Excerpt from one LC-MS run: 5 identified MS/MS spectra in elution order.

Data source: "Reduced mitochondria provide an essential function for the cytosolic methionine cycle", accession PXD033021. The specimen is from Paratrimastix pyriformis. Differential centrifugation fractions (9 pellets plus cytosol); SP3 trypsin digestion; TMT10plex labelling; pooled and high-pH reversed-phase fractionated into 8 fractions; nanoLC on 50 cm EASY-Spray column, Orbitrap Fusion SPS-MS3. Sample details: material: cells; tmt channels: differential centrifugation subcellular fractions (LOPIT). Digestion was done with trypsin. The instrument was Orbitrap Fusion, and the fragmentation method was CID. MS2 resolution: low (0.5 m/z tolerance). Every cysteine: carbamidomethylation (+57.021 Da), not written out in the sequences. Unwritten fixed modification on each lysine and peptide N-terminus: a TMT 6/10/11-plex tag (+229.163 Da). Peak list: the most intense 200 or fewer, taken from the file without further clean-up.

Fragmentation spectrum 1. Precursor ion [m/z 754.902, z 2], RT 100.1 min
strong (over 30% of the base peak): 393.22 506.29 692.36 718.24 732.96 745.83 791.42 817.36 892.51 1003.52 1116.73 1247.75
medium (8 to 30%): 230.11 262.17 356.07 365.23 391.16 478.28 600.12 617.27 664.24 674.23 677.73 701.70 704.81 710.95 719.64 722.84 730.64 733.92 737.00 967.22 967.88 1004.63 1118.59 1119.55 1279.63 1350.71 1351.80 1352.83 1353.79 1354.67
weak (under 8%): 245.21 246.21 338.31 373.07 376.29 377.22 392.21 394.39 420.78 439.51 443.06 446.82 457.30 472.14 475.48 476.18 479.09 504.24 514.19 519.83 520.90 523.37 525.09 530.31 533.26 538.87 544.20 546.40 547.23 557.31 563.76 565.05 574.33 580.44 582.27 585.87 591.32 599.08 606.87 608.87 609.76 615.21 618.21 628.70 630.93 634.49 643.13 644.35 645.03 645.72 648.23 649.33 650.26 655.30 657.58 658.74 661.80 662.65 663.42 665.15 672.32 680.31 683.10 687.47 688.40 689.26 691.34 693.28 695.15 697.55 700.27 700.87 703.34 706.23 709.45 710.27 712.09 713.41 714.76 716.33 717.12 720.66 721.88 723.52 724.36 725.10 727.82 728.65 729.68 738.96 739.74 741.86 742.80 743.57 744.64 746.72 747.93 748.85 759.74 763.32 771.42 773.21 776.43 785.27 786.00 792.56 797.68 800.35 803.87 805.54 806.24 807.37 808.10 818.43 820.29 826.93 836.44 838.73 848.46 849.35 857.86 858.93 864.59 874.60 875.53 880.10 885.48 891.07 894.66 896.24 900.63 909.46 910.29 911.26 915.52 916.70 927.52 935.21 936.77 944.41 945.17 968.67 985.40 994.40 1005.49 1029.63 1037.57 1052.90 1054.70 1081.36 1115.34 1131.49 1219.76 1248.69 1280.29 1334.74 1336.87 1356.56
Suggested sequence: YIWVTPEESR
Est. probability: 99%
Other contenders: -
Explained peaks: y2 = 262.17, a1 = 365.23, y3 = 391.16, b1 = 393.22, b1 isotope = 394.39, a2 = 478.28, b2 = 506.29, y5 = 617.27, y5 isotope = 618.21, a3 = 664.24, b3-H2O = 674.23, b3 = 692.36, b3 isotope = 693.28, y6-H2O = 700.27, y6 = 718.24, precursor-H2O 2+ = 745.83, b4 = 791.42, b4 isotope = 792.56, y7-NH3 = 800.35, y7 = 817.36, y7 isotope = 818.43, b5 = 892.51, y8 = 1003.52, y8 isotope = 1004.63, y9 = 1116.73, b7 = 1118.59, b7 isotope = 1119.55, b8 = 1247.75, b8 isotope = 1248.69, b9 = 1334.74

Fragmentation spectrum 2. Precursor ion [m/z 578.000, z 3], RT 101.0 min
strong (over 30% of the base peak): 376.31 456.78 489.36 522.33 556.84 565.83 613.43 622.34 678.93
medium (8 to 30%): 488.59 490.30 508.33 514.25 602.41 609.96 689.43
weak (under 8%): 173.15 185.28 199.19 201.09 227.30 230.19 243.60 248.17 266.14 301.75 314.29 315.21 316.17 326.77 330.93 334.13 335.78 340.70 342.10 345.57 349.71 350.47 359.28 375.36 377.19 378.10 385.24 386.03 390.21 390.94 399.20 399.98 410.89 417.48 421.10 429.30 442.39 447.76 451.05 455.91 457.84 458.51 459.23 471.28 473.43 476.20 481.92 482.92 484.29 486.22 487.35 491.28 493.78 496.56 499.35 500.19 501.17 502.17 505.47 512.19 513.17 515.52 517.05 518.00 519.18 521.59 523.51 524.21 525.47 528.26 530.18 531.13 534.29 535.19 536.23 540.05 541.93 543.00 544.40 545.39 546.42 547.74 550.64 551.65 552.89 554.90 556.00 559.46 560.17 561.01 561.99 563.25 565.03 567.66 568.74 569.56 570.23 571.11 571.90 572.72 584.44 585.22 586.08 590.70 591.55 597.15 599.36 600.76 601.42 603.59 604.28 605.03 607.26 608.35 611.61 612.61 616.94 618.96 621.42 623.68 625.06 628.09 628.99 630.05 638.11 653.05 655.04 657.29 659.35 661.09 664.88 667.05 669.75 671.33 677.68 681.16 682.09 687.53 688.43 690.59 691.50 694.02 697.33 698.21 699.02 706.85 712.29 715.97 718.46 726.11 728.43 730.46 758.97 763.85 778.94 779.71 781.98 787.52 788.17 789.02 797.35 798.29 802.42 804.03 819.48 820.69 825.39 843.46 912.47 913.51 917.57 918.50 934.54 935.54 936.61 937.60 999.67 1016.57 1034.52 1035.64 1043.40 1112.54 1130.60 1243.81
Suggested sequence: FHPSVN[Deamidated]MSIIK
Est. probability: 99%
Other contenders: -
Explained peaks: b4 2+ = 349.71, y1 = 376.31, b5-H2O 2+ = 390.21, b5 2+ = 399.20, b6 2+ = 456.78, y2 = 489.36, y2 isotope = 490.30, b2 = 514.25, b7 2+ = 522.33, b8-H2O 2+ = 556.84, b8 2+ = 565.83, y3 = 602.41, y3 isotope = 603.59, y9 2+ = 609.96, b9-H2O 2+ = 613.43, b9 2+ = 622.34, y4 = 689.43, y4 isotope = 690.59, y5 = 820.69, y6 = 935.54, y6 isotope = 936.61

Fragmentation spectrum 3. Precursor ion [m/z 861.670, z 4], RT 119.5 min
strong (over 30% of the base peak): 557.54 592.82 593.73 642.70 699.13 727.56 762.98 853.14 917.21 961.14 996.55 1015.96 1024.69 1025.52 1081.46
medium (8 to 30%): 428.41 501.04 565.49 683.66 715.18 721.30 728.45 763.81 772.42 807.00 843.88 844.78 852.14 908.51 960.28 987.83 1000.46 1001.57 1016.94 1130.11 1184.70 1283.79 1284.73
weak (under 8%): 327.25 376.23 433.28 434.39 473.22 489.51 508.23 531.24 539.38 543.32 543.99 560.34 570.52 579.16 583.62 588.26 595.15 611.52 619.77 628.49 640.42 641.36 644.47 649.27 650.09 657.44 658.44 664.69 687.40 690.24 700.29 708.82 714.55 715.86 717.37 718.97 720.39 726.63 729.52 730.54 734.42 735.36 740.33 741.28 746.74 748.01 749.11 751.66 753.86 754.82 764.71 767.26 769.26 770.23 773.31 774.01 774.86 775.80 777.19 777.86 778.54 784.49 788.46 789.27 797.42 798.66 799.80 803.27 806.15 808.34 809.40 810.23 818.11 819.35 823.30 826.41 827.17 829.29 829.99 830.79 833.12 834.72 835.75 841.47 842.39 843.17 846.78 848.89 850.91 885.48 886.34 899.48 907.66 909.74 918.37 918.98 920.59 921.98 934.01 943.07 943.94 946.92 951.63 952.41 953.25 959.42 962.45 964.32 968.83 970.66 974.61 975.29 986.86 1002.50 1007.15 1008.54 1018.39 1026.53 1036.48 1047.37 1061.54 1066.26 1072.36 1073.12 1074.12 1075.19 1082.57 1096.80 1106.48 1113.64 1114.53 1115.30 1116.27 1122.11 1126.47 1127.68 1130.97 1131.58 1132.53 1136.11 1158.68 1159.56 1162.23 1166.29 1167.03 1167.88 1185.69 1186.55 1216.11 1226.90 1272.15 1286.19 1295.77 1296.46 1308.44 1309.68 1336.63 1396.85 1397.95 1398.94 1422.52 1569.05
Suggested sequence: EGDIQIDIAVIGASECDNQGNCN[Deamidated]GLHGK
Est. probability: 90%
Other contenders: -
Explained peaks: y1 = 376.23, y6 2+ = 428.41, y2 = 433.28, b7 2+ = 501.04, b3 = 531.24, b8 2+ = 557.54, y8 2+ = 565.49, b9 2+ = 592.82, y9 2+ = 593.73, b4 = 644.47, y4 or y17 3+ = 683.66, b11 2+ = 699.13, y11 2+ or y18-H2O 3+ = 715.18, y18 3+ = 721.30, b12 2+ = 727.56, b13 2+ = 762.98, b5 = 772.42, b5 isotope = 773.31, b6 = 885.48, b6 isotope = 886.34, y14 2+ = 917.21, y15 2+ = 960.28, b7 = 1000.46, b7 isotope = 1001.57, y17 2+ = 1024.69, y18 2+ = 1081.46, b8 = 1113.64, b9 = 1184.70, b9 isotope = 1185.69, b10 = 1283.79, b10 isotope = 1284.73, b11 = 1396.85, b11 isotope = 1397.95

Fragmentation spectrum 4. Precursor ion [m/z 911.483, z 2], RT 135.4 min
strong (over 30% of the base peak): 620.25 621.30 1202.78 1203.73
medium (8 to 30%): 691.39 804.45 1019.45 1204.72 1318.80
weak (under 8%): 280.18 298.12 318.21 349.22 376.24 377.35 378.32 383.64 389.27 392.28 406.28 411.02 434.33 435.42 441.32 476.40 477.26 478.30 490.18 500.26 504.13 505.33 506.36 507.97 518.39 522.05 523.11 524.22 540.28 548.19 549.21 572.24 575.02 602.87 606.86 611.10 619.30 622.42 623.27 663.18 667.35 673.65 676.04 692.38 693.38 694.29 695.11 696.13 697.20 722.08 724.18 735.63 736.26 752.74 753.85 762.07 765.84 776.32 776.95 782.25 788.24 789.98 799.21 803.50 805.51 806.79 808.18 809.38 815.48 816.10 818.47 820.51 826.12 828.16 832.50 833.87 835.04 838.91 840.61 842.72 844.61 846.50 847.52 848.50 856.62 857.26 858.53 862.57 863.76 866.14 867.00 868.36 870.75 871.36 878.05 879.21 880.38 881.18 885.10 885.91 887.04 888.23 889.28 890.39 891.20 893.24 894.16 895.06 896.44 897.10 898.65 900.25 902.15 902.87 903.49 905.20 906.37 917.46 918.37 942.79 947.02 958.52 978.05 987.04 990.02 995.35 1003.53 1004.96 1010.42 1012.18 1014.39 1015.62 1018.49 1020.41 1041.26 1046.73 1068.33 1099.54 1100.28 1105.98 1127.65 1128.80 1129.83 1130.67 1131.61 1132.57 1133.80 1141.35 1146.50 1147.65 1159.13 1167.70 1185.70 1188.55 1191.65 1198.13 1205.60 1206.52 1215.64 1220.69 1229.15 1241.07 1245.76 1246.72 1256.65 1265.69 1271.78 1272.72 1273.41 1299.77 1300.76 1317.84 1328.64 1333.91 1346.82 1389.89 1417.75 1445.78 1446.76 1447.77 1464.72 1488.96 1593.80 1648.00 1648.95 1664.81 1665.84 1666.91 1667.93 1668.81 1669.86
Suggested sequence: FGAN[Deamidated]AILPISMAACR
Est. probability: 99%
Other contenders: -
Explained peaks: b1 = 377.35, b1 isotope = 378.32, b2 = 434.33, b2 isotope = 435.42, b3 = 505.33, b3 isotope = 506.36, b4 = 620.25, b4 isotope = 621.30, b5 = 691.39, b5 isotope = 692.38, b6 = 804.45, b6 isotope = 805.51, b7 = 917.46, b7 isotope = 918.37, y9 = 1018.49, y10 = 1131.61, y11 = 1202.78, y12-H2O = 1299.77, y12-NH3 = 1300.76, y14 = 1445.78

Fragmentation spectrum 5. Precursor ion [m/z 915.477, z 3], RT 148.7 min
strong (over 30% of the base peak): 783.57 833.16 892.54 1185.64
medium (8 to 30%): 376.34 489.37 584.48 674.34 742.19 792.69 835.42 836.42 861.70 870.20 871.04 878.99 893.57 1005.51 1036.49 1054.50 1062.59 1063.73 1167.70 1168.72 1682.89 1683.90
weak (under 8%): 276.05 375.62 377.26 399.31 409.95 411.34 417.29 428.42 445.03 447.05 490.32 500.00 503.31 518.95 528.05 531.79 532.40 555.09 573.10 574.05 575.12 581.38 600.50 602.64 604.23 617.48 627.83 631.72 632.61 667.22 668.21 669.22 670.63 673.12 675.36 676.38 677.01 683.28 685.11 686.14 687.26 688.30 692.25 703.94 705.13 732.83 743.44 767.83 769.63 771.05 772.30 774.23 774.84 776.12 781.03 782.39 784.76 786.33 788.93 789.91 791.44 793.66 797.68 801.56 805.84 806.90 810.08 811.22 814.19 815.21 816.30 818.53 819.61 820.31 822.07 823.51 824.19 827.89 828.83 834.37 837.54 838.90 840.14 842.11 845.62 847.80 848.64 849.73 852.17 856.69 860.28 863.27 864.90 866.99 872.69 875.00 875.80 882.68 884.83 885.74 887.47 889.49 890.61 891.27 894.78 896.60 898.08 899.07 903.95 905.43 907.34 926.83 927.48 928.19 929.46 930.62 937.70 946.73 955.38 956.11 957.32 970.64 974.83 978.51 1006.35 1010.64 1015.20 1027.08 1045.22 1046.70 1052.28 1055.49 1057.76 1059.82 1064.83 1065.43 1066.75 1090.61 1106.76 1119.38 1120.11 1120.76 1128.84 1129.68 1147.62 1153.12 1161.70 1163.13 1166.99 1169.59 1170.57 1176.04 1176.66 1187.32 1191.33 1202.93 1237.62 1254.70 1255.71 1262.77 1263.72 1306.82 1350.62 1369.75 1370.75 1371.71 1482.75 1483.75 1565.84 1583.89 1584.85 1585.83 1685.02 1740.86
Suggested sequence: SGETSDTFISDLTVGLGCGQ[Deamidated]LK
Est. probability: 95%
Other contenders: -
Explained peaks: y1 = 376.34, y1 isotope = 377.26, y2 = 489.37, y2 isotope = 490.32, b3 = 503.31, y9 2+ = 581.38, b9 2+ = 584.48, b4 = 604.23, b5-NH3 = 674.34, b12 2+ = 742.19, b13-H2O 2+ = 783.57, b13 2+ = 792.69, b14-H2O 2+ = 833.16, y5 = 835.42, y5 isotope = 836.42, b15-H2O 2+ = 861.70, b15 2+ = 870.20, b7-H2O = 889.49, b7-H2O isotope = 890.61, y6 = 892.54, y6 isotope = 893.57, b7 = 907.34, y7 = 1005.51, b8-H2O = 1036.49, b8 = 1054.50, b8 isotope = 1055.49, y8 = 1062.59, y9 = 1161.70, b9 = 1167.70, b9 isotope = 1168.72, b10 = 1254.70, b10 isotope = 1255.71, y10 = 1262.77, b11 = 1369.75, b11 isotope = 1370.75, b12 = 1482.75, b13 = 1583.89, b14 = 1682.89, b14 isotope = 1683.90